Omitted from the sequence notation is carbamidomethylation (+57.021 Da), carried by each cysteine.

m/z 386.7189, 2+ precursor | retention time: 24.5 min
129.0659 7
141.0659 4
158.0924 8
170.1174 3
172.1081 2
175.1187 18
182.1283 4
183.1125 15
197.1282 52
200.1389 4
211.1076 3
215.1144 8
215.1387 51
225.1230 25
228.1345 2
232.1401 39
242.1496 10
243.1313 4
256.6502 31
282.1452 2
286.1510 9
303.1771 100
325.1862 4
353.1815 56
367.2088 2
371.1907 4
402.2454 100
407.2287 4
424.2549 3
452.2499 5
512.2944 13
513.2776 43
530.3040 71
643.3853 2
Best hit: ELQVAGR (near certain)
PTMs: none
Chemical formula: C32H57N11O11
Precursor error: -0.8 ppm
Matched intensity: 80%
Protein: Kelch domain-containing protein 9 (KLHDC9, Q8NEP7)
Neutral mass: 771.423 Da
Peak annotations: 129.07 = int AG, 158.09 = y1-NH3, 175.12 = y1, 200.14 = int QV-CO, 215.11 = y2-NH3, 215.14 = a2, 225.12 = b2-H2O, 228.13 = int QV, 232.14 = y2, 242.15 = int LQ, 243.13 = b2, 286.15 = y3-NH3, 303.18 = y3, 353.18 = b3-H2O, 371.19 = b3, 402.25 = y4, 452.25 = b4-H2O, 513.28 = y5-NH3, 530.30 = y5, 643.39 = y6

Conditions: The biological material was derived from Homo sapiens. Digestion was done with trypsin. The data were collected using HCD fragmentation.